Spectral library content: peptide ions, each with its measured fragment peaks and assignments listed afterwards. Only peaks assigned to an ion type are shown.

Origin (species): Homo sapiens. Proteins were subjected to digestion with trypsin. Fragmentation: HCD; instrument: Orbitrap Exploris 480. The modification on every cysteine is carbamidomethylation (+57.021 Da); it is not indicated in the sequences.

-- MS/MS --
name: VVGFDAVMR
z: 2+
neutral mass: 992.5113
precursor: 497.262
{120.081, 0.083} = imm(F)
{158.091, 0.021} = y(1)-17
{171.148, 0.485} = a(2)
{175.118, 0.142} = y(1)
{199.143, 0.158} = b(2)
{256.166, 0.031} = b(3)
{289.132, 0.026} = y(2)-17
{306.158, 0.029} = y(2)
{391.160, 0.021} = int GFDA
{447.734, 0.019} = y(8)^2
{476.262, 0.115} = y(4)
{591.292, 0.119} = y(5)
{738.347, 0.067} = y(6)
{795.378, 1.000} = y(7)
{894.444, 0.118} = y(8)
Certainty: 99%

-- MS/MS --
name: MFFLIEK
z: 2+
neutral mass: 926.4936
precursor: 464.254
{120.081, 0.280} = imm(F)
{251.121, 1.000} = a(2)
{258.144, 0.194} = y(2)-18
{261.159, 0.216} = int FL
{276.155, 0.290} = y(2)
{389.238, 0.162} = y(3)
{649.388, 0.771} = y(5)
{796.462, 0.527} = y(6)
Certainty: 99%

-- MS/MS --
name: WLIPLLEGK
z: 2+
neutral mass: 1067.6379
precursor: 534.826
{159.091, 0.189} = imm(W)
{183.149, 0.026} = int IP-28
{204.134, 0.071} = y(2)
{211.144, 0.046} = int IP
{243.135, 0.020} = int LE
{272.175, 0.599} = a(2)
{300.170, 0.588} = b(2)
{315.165, 0.026} = y(3)-18
{324.226, 0.055} = int LIP
{328.702, 0.047} = y(6)^2
{333.175, 0.072} = y(3)
{437.314, 0.021} = int LIPL
{446.261, 0.094} = y(4)
{453.270, 0.106} = int PLLE
{510.289, 0.025} = int PLLEG
{526.309, 0.111} = precursor-17^2
{559.342, 0.024} = y(5)
{638.390, 0.020} = y(6)-18
{656.395, 1.000} = y(6)
{769.479, 0.493} = y(7)
{882.565, 0.156} = y(8)
Certainty: 99%